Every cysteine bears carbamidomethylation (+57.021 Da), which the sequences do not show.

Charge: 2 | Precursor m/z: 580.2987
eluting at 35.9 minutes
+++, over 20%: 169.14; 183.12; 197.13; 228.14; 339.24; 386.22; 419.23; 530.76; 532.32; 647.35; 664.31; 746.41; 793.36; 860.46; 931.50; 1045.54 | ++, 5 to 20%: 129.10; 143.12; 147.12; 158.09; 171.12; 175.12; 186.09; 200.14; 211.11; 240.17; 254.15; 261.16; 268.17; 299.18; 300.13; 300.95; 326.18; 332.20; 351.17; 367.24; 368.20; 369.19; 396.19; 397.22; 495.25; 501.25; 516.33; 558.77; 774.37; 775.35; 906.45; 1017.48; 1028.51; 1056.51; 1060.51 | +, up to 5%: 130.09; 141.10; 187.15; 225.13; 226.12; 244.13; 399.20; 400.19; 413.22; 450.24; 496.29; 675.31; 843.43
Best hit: VAT(-h2o)IEYDPNR, 90%
Elemental formula: C51H78N14O17 | Monoisotopic mass: 1158.5669 Da | Error: +13.7 ppm | Intensity explained: 40% | Backbone bonds with an ion: 8 of 9 | Protein: Large ribosomal subunit protein uL2 (rplB, A0A1D2JV97) | Protein positions: 78-87 | Measured neutral mass: 1158.583 Da | Order not fixed by the main ion series: P8-N9
Assignments:
386.22  y3
793.36  y6
339.24  a4
664.31  y5
530.76  y9^2
501.25  y4
775.35  y6-18
906.45  y7
158.09  y1-17
143.12  a2
254.15  b3
495.25  y8^2
369.19  y3-17
175.12  y1
397.22  AT(-h2o)IE internal
326.18  T(-h2o)IE internal
171.12  b2
367.24  b4
1060.51  y9
268.17  AT(-h2o)I internal
774.37  b7
496.29  b5

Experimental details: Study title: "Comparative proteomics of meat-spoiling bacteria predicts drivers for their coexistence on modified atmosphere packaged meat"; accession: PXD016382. The proteins underwent trypsin digestion. These are HCD spectra acquired on Q Exactive HF-X.